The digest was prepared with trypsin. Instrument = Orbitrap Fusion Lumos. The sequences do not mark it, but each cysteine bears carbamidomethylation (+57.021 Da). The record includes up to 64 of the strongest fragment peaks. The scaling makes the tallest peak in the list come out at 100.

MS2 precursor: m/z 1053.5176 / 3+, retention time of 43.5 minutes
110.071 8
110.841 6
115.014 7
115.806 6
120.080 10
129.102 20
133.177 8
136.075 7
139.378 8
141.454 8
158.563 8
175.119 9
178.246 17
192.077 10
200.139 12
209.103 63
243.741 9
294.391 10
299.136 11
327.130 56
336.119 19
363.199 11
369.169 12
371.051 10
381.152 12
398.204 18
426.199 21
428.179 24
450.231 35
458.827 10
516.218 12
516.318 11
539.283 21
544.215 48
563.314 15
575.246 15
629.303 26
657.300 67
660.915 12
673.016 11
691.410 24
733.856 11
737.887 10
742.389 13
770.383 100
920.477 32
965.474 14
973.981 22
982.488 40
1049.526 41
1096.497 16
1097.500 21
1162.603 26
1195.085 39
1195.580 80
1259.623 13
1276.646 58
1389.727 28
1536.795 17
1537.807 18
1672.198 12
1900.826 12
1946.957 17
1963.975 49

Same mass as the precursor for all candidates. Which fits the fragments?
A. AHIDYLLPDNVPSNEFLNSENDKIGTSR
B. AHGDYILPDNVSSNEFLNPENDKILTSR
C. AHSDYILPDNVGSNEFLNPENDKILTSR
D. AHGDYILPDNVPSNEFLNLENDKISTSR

It is D, AHGDYILPDNVPSNEFLNLENDKISTSR. Match counts for b and y ions: 3 for A, 13 for B, 3 for C and 21 for D.

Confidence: confident, 99%
What each peak is: b7 at 770.38 | b11 at 1195.58 | b6 at 657.30 | b2 at 209.10 | y11 at 1276.65 | int PDN at 327.13 | y17 at 1963.98 | b5 at 544.22 | y9 at 1049.53 | y17++ at 982.49 | y21++ at 1195.09 | y4 at 450.23 | y8 at 920.48 | y12 at 1389.73 | a6 at 629.30 | y10 at 1162.60 | int PSNE at 428.18 | y6 at 691.41 | y17-NH3++ at 973.98 | b10 isotope at 1097.50 | int PDNV at 426.20 | int GDY at 336.12 | y13 isotope at 1537.81 | int NVPS at 398.20 | y17-NH3 at 1946.96 | y13 at 1536.80 | b10 at 1096.50 | int PSNEF at 575.25 | y5 at 563.31 | a7 at 742.39 | y11-NH3 at 1259.62 | b4 at 381.15 | a5 at 516.22 | int PSN at 299.14 | y3 at 363.20 | immonium F at 120.08 | y1 at 175.12 | immonium H at 110.07 | immonium Y at 136.08